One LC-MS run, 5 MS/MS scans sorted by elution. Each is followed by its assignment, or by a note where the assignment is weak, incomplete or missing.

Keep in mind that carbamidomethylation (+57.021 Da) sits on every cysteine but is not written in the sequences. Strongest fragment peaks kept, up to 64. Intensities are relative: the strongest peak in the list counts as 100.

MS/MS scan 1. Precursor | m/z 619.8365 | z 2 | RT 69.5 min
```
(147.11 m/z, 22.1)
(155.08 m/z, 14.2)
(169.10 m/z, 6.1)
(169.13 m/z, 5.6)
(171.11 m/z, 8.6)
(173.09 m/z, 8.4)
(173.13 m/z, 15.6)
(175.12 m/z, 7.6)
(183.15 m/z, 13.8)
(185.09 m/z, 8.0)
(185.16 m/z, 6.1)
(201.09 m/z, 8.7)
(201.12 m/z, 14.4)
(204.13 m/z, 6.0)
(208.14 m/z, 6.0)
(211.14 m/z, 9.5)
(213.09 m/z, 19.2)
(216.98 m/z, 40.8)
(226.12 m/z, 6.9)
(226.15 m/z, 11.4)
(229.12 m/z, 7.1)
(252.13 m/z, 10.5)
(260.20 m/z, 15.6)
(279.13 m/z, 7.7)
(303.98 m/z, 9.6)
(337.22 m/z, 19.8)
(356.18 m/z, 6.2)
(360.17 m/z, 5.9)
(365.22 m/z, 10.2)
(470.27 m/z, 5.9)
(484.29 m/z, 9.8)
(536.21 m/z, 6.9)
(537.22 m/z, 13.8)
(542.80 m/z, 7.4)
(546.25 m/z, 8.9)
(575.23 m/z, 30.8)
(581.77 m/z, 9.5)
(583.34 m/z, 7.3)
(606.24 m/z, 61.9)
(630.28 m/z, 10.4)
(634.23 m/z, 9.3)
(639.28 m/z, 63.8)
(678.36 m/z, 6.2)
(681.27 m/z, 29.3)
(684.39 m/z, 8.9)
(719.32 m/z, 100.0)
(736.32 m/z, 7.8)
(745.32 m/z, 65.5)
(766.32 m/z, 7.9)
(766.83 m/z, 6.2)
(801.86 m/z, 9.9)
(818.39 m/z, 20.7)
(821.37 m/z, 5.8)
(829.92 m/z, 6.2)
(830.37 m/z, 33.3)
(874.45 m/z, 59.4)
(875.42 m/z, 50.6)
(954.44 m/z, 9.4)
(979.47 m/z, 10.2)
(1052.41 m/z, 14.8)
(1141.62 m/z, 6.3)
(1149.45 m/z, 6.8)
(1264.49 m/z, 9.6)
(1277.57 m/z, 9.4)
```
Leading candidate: PGPLPSSLDDLK
Estimated confidence: more likely than not
Matched peaks:
```
(147.11 m/z, 22.1) y1
(155.08 m/z, 14.2) b2
(169.10 m/z, 6.1) ?
(169.13 m/z, 5.6) ?
(171.11 m/z, 8.6) ?
(173.09 m/z, 8.4) ?
(173.13 m/z, 15.6) ?
(175.12 m/z, 7.6) ?
(183.15 m/z, 13.8) ?
(185.09 m/z, 8.0) ?
(185.16 m/z, 6.1) ?
(201.09 m/z, 8.7) ?
(201.12 m/z, 14.4) ?
(204.13 m/z, 6.0) ?
(208.14 m/z, 6.0) ?
(211.14 m/z, 9.5) ?
(213.09 m/z, 19.2) ?
(216.98 m/z, 40.8) ?
(226.12 m/z, 6.9) ?
(226.15 m/z, 11.4) ?
(229.12 m/z, 7.1) ?
(252.13 m/z, 10.5) b3
(260.20 m/z, 15.6) y2
(279.13 m/z, 7.7) ?
(303.98 m/z, 9.6) ?
(337.22 m/z, 19.8) a4
(356.18 m/z, 6.2) ?
(360.17 m/z, 5.9) ?
(365.22 m/z, 10.2) b4
(470.27 m/z, 5.9) ?
(484.29 m/z, 9.8) ?
(536.21 m/z, 6.9) ?
(537.22 m/z, 13.8) ?
(542.80 m/z, 7.4) y10 2+
(546.25 m/z, 8.9) ?
(575.23 m/z, 30.8) ?
(581.77 m/z, 9.5) ?
(583.34 m/z, 7.3) ?
(606.24 m/z, 61.9) ?
(630.28 m/z, 10.4) ?
(634.23 m/z, 9.3) ?
(639.28 m/z, 63.8) ?
(678.36 m/z, 6.2) ?
(681.27 m/z, 29.3) ?
(684.39 m/z, 8.9) ?
(719.32 m/z, 100.0) ?
(736.32 m/z, 7.8) ?
(745.32 m/z, 65.5) ?
(766.32 m/z, 7.9) ?
(766.83 m/z, 6.2) ?
(801.86 m/z, 9.9) ?
(818.39 m/z, 20.7) ?
(821.37 m/z, 5.8) ?
(829.92 m/z, 6.2) ?
(830.37 m/z, 33.3) ?
(874.45 m/z, 59.4) y8
(875.42 m/z, 50.6) ?
(954.44 m/z, 9.4) ?
(979.47 m/z, 10.2) b10
(1052.41 m/z, 14.8) ?
(1141.62 m/z, 6.3) y11
(1149.45 m/z, 6.8) ?
(1264.49 m/z, 9.6) ?
(1277.57 m/z, 9.4) ?
```

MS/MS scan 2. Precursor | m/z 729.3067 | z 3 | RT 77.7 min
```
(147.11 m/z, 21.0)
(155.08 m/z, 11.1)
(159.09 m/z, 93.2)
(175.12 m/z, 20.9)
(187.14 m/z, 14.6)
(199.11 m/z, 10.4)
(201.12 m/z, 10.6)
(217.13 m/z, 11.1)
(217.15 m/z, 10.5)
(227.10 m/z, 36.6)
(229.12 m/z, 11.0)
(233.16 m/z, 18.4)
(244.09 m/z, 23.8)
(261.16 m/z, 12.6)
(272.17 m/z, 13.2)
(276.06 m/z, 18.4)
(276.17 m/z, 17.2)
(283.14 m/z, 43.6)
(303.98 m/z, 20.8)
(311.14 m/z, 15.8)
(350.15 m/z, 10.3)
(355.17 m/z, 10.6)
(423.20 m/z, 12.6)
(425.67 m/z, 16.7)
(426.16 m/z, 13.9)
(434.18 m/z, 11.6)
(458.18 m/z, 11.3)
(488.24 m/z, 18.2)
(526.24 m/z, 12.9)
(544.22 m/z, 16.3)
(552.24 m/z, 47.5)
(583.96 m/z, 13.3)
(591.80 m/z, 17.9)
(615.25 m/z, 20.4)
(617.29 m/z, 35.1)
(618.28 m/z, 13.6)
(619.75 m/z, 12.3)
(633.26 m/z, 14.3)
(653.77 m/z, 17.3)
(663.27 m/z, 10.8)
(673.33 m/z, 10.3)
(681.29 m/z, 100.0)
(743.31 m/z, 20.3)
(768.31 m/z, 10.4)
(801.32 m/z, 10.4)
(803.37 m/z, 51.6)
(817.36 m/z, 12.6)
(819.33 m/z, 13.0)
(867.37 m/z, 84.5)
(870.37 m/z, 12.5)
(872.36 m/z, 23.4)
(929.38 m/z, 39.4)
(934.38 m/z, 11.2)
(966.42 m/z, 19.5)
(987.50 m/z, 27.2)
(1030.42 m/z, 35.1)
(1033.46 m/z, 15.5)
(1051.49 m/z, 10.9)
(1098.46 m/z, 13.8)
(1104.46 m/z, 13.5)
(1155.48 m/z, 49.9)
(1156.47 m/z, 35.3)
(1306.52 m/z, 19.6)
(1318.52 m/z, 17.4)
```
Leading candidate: APWMEQEGPEYWEEM[Oxidation]TR isolated at M+1
Estimated confidence: almost certain
Modified residues: oxidation on M15; Explained intensity: 60%; Bonds covered: 12 of 16; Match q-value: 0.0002
Matched peaks:
```
(147.11 m/z, 21.0) ?
(155.08 m/z, 11.1) internal GP
(159.09 m/z, 93.2) imm W
(175.12 m/z, 20.9) y1
(187.14 m/z, 14.6) ?
(199.11 m/z, 10.4) internal PE-CO
(201.12 m/z, 10.6) ?
(217.13 m/z, 11.1) ?
(217.15 m/z, 10.5) ?
(227.10 m/z, 36.6) internal PE
(229.12 m/z, 11.0) ?
(233.16 m/z, 18.4) ?
(244.09 m/z, 23.8) ?
(261.16 m/z, 12.6) ?
(272.17 m/z, 13.2) ?
(276.06 m/z, 18.4) ?
(276.17 m/z, 17.2) y2
(283.14 m/z, 43.6) ?
(303.98 m/z, 20.8) ?
(311.14 m/z, 15.8) ?
(350.15 m/z, 10.3) internal YW
(355.17 m/z, 10.6) b3
(423.20 m/z, 12.6) y3
(425.67 m/z, 16.7) y6-NH3 2+
(426.16 m/z, 13.9) ?
(434.18 m/z, 11.6) y6 2+
(458.18 m/z, 11.3) ?
(488.24 m/z, 18.2) y4-CH4SO
(526.24 m/z, 12.9) ?
(544.22 m/z, 16.3) internal PWME
(552.24 m/z, 47.5) y4
(583.96 m/z, 13.3) ?
(591.80 m/z, 17.9) ?
(615.25 m/z, 20.4) b5
(617.29 m/z, 35.1) y5-CH4SO
(618.28 m/z, 13.6) ?
(619.75 m/z, 12.3) y9-H2O 2+
(633.26 m/z, 14.3) ?
(653.77 m/z, 17.3) ?
(663.27 m/z, 10.8) y5-H2O
(673.33 m/z, 10.3) ?
(681.29 m/z, 100.0) y5
(743.31 m/z, 20.3) b6
(768.31 m/z, 10.4) ?
(801.32 m/z, 10.4) internal PWMEQE
(803.37 m/z, 51.6) y6-CH4SO
(817.36 m/z, 12.6) ?
(819.33 m/z, 13.0) ?
(867.37 m/z, 84.5) y6
(870.37 m/z, 12.5) ?
(872.36 m/z, 23.4) b7
(929.38 m/z, 39.4) b8
(934.38 m/z, 11.2) ?
(966.42 m/z, 19.5) y7-CH4SO
(987.50 m/z, 27.2) ?
(1030.42 m/z, 35.1) y7
(1033.46 m/z, 15.5) ?
(1051.49 m/z, 10.9) ?
(1098.46 m/z, 13.8) ?
(1104.46 m/z, 13.5) ?
(1155.48 m/z, 49.9) b10
(1156.47 m/z, 35.3) ?
(1306.52 m/z, 19.6) ?
(1318.52 m/z, 17.4) b11
```

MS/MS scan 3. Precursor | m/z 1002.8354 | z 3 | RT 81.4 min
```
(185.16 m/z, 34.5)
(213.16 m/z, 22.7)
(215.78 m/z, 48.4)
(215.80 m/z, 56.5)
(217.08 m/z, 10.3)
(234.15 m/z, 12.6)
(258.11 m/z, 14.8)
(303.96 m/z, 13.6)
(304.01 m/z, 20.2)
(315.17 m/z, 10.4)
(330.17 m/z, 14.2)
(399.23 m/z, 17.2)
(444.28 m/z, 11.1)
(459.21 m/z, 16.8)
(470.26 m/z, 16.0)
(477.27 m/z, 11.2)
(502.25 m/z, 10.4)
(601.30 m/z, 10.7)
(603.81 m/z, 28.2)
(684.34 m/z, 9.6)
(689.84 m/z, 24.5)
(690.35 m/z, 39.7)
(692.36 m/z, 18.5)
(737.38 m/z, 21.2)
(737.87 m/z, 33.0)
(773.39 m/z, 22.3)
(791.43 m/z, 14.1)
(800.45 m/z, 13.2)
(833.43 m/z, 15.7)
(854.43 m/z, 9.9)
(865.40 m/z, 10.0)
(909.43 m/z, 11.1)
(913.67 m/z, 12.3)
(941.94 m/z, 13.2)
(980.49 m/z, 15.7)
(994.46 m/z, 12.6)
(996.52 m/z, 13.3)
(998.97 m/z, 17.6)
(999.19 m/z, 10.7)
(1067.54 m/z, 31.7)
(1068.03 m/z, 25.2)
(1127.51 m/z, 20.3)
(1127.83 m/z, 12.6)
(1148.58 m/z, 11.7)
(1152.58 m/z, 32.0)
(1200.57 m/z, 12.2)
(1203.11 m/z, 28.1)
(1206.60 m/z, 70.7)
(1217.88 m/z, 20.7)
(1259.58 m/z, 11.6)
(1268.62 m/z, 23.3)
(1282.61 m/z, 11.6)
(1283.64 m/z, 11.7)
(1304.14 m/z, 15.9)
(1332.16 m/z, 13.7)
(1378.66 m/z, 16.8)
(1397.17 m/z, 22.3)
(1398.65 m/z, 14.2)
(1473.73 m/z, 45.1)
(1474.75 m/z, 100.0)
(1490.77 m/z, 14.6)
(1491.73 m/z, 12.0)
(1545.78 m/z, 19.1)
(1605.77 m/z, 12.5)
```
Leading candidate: VLGEAMTGISQNAKN[Deamidated]GNLPEFGEAVATASK isolated at M+1
Estimated confidence: about even
Runners-up: VLGEAMTGISQNAKNGN[Deamidated]LPEFGEAVATASK isolated at M+1 (less likely)
Matched peaks, taking the likeliest candidate:
```
(185.16 m/z, 34.5) a2
(213.16 m/z, 22.7) b2
(215.78 m/z, 48.4) ?
(215.80 m/z, 56.5) ?
(217.08 m/z, 10.3) ?
(234.15 m/z, 12.6) y2
(258.11 m/z, 14.8) internal GEA
(303.96 m/z, 13.6) ?
(304.01 m/z, 20.2) ?
(315.17 m/z, 10.4) internal AKN[Deamidated]
(330.17 m/z, 14.2) ?
(399.23 m/z, 17.2) b4
(444.28 m/z, 11.1) ?
(459.21 m/z, 16.8) ?
(470.26 m/z, 16.0) b5
(477.27 m/z, 11.2) y5
(502.25 m/z, 10.4) ?
(601.30 m/z, 10.7) b6
(603.81 m/z, 28.2) y12 2+
(684.34 m/z, 9.6) b7-H2O
(689.84 m/z, 24.5) ?
(690.35 m/z, 39.7) ?
(692.36 m/z, 18.5) b14-NH3 2+
(737.38 m/z, 21.2) y15-NH3 2+
(737.87 m/z, 33.0) y15-NH3 2+ isotope
(773.39 m/z, 22.3) ?
(791.43 m/z, 14.1) ?
(800.45 m/z, 13.2) ?
(833.43 m/z, 15.7) y9
(854.43 m/z, 9.9) b9-H2O
(865.40 m/z, 10.0) ?
(909.43 m/z, 11.1) ?
(913.67 m/z, 12.3) ?
(941.94 m/z, 13.2) ?
(980.49 m/z, 15.7) y10
(994.46 m/z, 12.6) ?
(996.52 m/z, 13.3) ?
(998.97 m/z, 17.6) ?
(999.19 m/z, 10.7) ?
(1067.54 m/z, 31.7) y21 2+
(1068.03 m/z, 25.2) ?
(1127.51 m/z, 20.3) ?
(1127.83 m/z, 12.6) ?
(1148.58 m/z, 11.7) ?
(1152.58 m/z, 32.0) y23 2+
(1200.57 m/z, 12.2) ?
(1203.11 m/z, 28.1) y24 2+
(1206.60 m/z, 70.7) y12
(1217.88 m/z, 20.7) ?
(1259.58 m/z, 11.6) ?
(1268.62 m/z, 23.3) y25 2+
(1282.61 m/z, 11.6) ?
(1283.64 m/z, 11.7) ?
(1304.14 m/z, 15.9) y26 2+
(1332.16 m/z, 13.7) ?
(1378.66 m/z, 16.8) ?
(1397.17 m/z, 22.3) y28 2+
(1398.65 m/z, 14.2) ?
(1473.73 m/z, 45.1) y15-NH3
(1474.75 m/z, 100.0) y15-NH3 isotope
(1490.77 m/z, 14.6) y15
(1491.73 m/z, 12.0) ?
(1545.78 m/z, 19.1) ?
(1605.77 m/z, 12.5) y16
```

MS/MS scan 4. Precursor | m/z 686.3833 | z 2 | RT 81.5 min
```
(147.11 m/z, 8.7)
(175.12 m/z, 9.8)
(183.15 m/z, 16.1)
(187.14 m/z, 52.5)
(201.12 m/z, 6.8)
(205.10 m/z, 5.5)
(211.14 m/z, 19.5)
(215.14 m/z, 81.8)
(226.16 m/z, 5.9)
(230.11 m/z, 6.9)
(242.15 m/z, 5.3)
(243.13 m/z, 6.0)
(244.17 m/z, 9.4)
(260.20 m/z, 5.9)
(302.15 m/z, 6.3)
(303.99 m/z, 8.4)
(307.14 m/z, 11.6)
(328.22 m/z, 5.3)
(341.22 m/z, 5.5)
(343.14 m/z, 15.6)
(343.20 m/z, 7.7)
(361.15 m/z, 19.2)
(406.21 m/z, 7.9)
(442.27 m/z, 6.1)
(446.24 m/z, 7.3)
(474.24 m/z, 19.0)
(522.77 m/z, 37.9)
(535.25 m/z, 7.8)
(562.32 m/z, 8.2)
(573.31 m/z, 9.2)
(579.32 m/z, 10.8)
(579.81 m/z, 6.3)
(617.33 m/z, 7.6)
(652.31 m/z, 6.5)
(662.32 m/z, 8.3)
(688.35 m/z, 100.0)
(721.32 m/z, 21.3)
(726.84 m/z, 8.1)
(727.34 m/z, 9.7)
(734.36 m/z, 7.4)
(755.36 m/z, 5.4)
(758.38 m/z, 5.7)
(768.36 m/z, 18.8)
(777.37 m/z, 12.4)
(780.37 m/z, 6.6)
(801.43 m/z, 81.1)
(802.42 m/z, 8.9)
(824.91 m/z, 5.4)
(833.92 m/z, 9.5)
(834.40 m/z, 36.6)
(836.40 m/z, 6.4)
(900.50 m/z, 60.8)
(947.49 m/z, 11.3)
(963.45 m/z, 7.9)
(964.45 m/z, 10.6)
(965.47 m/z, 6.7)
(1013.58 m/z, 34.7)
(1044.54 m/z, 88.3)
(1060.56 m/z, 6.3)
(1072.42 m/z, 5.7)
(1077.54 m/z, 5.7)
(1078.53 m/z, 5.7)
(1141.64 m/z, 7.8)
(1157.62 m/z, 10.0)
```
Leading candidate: TIIPLISQ[Deamidated]CTPK
Estimated confidence: highly likely
Modified residues: deamidation on Q8; Mass error: +3.0 ppm; Explained intensity: 36%; Bonds covered: 7 of 11; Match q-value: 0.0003
Matched peaks:
```
(147.11 m/z, 8.7) y1
(175.12 m/z, 9.8) ?
(183.15 m/z, 16.1) ?
(187.14 m/z, 52.5) a2
(201.12 m/z, 6.8) ?
(205.10 m/z, 5.5) ?
(211.14 m/z, 19.5) ?
(215.14 m/z, 81.8) b2
(226.16 m/z, 5.9) y2-H2O
(230.11 m/z, 6.9) ?
(242.15 m/z, 5.3) ?
(243.13 m/z, 6.0) ?
(244.17 m/z, 9.4) y2
(260.20 m/z, 5.9) ?
(302.15 m/z, 6.3) ?
(303.99 m/z, 8.4) ?
(307.14 m/z, 11.6) ?
(328.22 m/z, 5.3) b3
(341.22 m/z, 5.5) ?
(343.14 m/z, 15.6) ?
(343.20 m/z, 7.7) ?
(361.15 m/z, 19.2) ?
(406.21 m/z, 7.9) ?
(442.27 m/z, 6.1) ?
(446.24 m/z, 7.3) ?
(474.24 m/z, 19.0) ?
(522.77 m/z, 37.9) y9 2+
(535.25 m/z, 7.8) ?
(562.32 m/z, 8.2) ?
(573.31 m/z, 9.2) ?
(579.32 m/z, 10.8) y10 2+
(579.81 m/z, 6.3) ?
(617.33 m/z, 7.6) ?
(652.31 m/z, 6.5) ?
(662.32 m/z, 8.3) ?
(688.35 m/z, 100.0) ?
(721.32 m/z, 21.3) y6
(726.84 m/z, 8.1) ?
(727.34 m/z, 9.7) ?
(734.36 m/z, 7.4) ?
(755.36 m/z, 5.4) ?
(758.38 m/z, 5.7) ?
(768.36 m/z, 18.8) ?
(777.37 m/z, 12.4) ?
(780.37 m/z, 6.6) ?
(801.43 m/z, 81.1) ?
(802.42 m/z, 8.9) ?
(824.91 m/z, 5.4) ?
(833.92 m/z, 9.5) ?
(834.40 m/z, 36.6) y7
(836.40 m/z, 6.4) ?
(900.50 m/z, 60.8) ?
(947.49 m/z, 11.3) y8
(963.45 m/z, 7.9) ?
(964.45 m/z, 10.6) ?
(965.47 m/z, 6.7) ?
(1013.58 m/z, 34.7) ?
(1044.54 m/z, 88.3) y9
(1060.56 m/z, 6.3) ?
(1072.42 m/z, 5.7) ?
(1077.54 m/z, 5.7) ?
(1078.53 m/z, 5.7) ?
(1141.64 m/z, 7.8) ?
(1157.62 m/z, 10.0) y10
```

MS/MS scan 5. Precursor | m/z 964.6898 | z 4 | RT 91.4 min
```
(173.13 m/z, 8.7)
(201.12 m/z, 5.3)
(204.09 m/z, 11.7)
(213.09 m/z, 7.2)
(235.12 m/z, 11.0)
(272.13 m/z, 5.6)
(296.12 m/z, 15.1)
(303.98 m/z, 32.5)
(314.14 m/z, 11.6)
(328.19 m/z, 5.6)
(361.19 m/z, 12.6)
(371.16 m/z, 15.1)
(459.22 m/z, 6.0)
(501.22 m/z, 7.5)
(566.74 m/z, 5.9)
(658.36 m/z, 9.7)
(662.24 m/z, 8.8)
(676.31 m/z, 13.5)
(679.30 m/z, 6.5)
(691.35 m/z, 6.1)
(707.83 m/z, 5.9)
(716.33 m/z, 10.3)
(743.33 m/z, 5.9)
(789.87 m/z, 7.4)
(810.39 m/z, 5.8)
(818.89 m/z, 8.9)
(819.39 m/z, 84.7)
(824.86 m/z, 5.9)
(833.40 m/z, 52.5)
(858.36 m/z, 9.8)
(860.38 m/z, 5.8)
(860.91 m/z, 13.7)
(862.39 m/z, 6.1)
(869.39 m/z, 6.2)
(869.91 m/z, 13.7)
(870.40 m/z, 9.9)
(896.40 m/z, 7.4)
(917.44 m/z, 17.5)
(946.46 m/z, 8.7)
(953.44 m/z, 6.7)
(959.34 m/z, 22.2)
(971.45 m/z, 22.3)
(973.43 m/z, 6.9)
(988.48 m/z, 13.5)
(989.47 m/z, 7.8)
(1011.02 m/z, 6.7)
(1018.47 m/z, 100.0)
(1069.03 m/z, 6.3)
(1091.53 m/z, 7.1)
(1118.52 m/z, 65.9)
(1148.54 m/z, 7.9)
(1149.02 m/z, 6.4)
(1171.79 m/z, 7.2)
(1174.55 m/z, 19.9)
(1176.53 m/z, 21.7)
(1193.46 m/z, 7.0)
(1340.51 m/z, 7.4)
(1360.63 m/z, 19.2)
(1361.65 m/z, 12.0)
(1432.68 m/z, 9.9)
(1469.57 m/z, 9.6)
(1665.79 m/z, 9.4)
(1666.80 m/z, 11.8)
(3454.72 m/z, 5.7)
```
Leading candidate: TVEFHEDLFPDTAGCVPASDPHAWWAGSDQQVQR isolated at M+2
Estimated confidence: highly likely
Modified residues: only the fixed ones; Explained intensity: 55%; Bonds covered: 15 of 33; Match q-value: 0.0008
Matched peaks:
```
(173.13 m/z, 8.7) a2
(201.12 m/z, 5.3) b2
(204.09 m/z, 11.7) ?
(213.09 m/z, 7.2) internal PD
(235.12 m/z, 11.0) internal PH
(272.13 m/z, 5.6) ?
(296.12 m/z, 15.1) internal PDT-H2O
(303.98 m/z, 32.5) ?
(314.14 m/z, 11.6) internal PDT
(328.19 m/z, 5.6) ?
(361.19 m/z, 12.6) ?
(371.16 m/z, 15.1) internal PASD
(459.22 m/z, 6.0) b4-H2O
(501.22 m/z, 7.5) internal WWAG
(566.74 m/z, 5.9) ?
(658.36 m/z, 9.7) y5
(662.24 m/z, 8.8) ?
(676.31 m/z, 13.5) ?
(679.30 m/z, 6.5) y18 3+
(691.35 m/z, 6.1) ?
(707.83 m/z, 5.9) y12-NH3 2+
(716.33 m/z, 10.3) b12 2+
(743.33 m/z, 5.9) b6
(789.87 m/z, 7.4) ?
(810.39 m/z, 5.8) ?
(818.89 m/z, 8.9) ?
(819.39 m/z, 84.7) ?
(824.86 m/z, 5.9) ?
(833.40 m/z, 52.5) y14 2+
(858.36 m/z, 9.8) b7
(860.38 m/z, 5.8) b15 2+
(860.91 m/z, 13.7) ?
(862.39 m/z, 6.1) ?
(869.39 m/z, 6.2) ?
(869.91 m/z, 13.7) ?
(870.40 m/z, 9.9) ?
(896.40 m/z, 7.4) ?
(917.44 m/z, 17.5) y8
(946.46 m/z, 8.7) ?
(953.44 m/z, 6.7) b8-H2O
(959.34 m/z, 22.2) ?
(971.45 m/z, 22.3) b8
(973.43 m/z, 6.9) ?
(988.48 m/z, 13.5) y9
(989.47 m/z, 7.8) ?
(1011.02 m/z, 6.7) ?
(1018.47 m/z, 100.0) y18 2+
(1069.03 m/z, 6.3) ?
(1091.53 m/z, 7.1) ?
(1118.52 m/z, 65.9) b9
(1148.54 m/z, 7.9) ?
(1149.02 m/z, 6.4) ?
(1171.79 m/z, 7.2) ?
(1174.55 m/z, 19.9) y10
(1176.53 m/z, 21.7) y21 2+
(1193.46 m/z, 7.0) ?
(1340.51 m/z, 7.4) ?
(1360.63 m/z, 19.2) y11
(1361.65 m/z, 12.0) ?
(1432.68 m/z, 9.9) ?
(1469.57 m/z, 9.6) ?
(1665.79 m/z, 9.4) y14
(1666.80 m/z, 11.8) y14 isotope
(3454.72 m/z, 5.7) ?
```

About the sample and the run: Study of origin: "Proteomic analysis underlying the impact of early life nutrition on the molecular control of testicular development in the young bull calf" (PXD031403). Species of origin: Bos taurus. Sample details: material: testes parenchyma. Enzyme used for proteolysis: trypsin. Instrument: Q Exactive; fragmentation: HCD.